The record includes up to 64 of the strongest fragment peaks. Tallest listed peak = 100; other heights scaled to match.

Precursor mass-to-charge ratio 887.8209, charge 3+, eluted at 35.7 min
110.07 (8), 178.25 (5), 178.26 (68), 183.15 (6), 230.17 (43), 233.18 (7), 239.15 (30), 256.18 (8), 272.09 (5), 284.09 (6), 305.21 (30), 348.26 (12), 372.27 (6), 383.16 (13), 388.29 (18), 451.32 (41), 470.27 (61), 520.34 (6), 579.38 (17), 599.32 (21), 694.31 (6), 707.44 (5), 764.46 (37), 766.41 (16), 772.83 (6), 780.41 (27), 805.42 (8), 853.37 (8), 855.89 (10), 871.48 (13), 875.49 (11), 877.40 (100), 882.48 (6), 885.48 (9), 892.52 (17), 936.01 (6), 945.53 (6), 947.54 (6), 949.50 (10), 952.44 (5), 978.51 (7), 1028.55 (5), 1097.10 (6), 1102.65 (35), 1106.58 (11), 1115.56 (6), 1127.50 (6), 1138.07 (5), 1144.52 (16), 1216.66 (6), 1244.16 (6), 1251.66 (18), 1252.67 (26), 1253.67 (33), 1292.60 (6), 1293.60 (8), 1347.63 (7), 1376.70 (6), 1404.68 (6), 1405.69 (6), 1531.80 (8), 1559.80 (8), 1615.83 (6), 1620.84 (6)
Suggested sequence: VRVDEYDYSK[TMTpro]PIQGQQK[TMTpro], probability 99%
Mods: a TMTpro tag on K10 and a TMTpro tag on K17 | Chemical formula: C106[13C]14H191N27[15N]4O36 | Theoretical neutral mass: 2660.4419 Da | Precursor mass error: -0.4 ppm | Matched intensity: 49% | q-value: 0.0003 | From protein: Succinate dehydrogenase [ubiquinone] flavoprotein subunit, mitochondrial (Sdha, Q8K2B3) | Observed mass: 2660.441 Da | Stretches of unproven order: V1-R2, V3-D4, Y6-D7, Y8-S9, P11-I12
Peaks accounted for: 239.15 b2-NH3 | 256.18 b2 | 305.21 intact tag | 451.32 y1 | 470.27 b4 | 520.34 int SK[TMTpro] | 579.38 y2 | 599.32 b5 | 707.44 y3 | 764.46 y4 | 780.41 b10^2 | 875.49 y5-NH3 | 877.40 b7 | 885.48 b12^2 | 892.52 y5 | 949.50 b13^2 | 1102.65 y7 | 1127.50 b9 | 1559.80 b10

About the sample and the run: The biological material was derived from Mus musculus. Sample conditions: material: heart. Cleaved with trypsin. Instrument: Orbitrap Fusion Lumos, HCD.